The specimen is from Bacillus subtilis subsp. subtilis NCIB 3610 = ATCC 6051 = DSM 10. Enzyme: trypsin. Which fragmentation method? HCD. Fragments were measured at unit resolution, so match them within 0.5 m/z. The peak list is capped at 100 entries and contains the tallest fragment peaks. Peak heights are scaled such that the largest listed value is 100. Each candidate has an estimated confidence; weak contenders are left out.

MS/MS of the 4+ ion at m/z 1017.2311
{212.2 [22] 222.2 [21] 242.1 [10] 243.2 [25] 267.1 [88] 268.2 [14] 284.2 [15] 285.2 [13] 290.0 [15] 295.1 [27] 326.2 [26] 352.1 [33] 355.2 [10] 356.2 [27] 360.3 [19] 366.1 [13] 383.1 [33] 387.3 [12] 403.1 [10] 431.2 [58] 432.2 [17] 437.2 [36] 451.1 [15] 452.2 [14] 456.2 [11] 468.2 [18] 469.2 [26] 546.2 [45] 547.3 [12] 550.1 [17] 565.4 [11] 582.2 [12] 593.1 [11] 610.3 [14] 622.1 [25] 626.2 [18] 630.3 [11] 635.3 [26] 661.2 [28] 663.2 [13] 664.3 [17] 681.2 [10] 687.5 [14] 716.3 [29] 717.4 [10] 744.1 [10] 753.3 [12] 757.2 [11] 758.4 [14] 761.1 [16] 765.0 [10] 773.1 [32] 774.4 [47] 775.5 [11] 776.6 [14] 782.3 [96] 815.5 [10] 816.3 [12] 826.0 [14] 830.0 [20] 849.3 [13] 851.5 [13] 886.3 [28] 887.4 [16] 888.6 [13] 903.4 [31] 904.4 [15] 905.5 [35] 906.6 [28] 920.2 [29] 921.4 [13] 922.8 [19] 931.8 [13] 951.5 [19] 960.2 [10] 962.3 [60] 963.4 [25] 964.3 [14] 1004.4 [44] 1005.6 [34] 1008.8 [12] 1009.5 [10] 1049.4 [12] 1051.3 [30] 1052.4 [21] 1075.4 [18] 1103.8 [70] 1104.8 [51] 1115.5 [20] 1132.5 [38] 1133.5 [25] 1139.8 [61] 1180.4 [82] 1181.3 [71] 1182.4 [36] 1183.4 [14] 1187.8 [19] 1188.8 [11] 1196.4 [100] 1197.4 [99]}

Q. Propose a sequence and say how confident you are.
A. MYGLSC(cam)HAMEPNNGINAGILLC(cam)EFLQQTELDDAGKR (prob. 99%)

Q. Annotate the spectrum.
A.
y3 360.3
y4 431.2
y5 546.2
y6 661.2
y7 774.4
y8 903.4
y9 1004.4
y10 1132.5
y15^2+ 905.5
y19^2+ 1103.8
y21^2+ 1196.4
b2 295.1
b3 352.1
b7 849.3
b8 920.2
b9 1051.3
b10 1180.4
b13^2+ 753.3
y10-NH3 1115.5
a2 267.1
y4 M+1 432.2
y5 M+1 547.3
y7 M+1 775.5
y8 M+1 904.4
b8 M+1 921.4
y9 M+1 1005.6
b9 M+1 1052.4
y10 M+1 1133.5
b10 M+1 1181.3

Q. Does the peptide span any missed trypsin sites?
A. The peptide has 1, after K35.

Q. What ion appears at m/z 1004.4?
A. The peak at m/z 1004.4 is the ion y9, which here means the last 9 residues (TELDDAGKR), charge 1+.

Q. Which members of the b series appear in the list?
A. b2, b3, b7, b8, b9, b10 and b13.

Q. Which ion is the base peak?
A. Assignment for m/z 1196.4: y21^2+, i.e. the last 21 residues (NAGILLCEFLQQTELDDAGKR), charge 2+.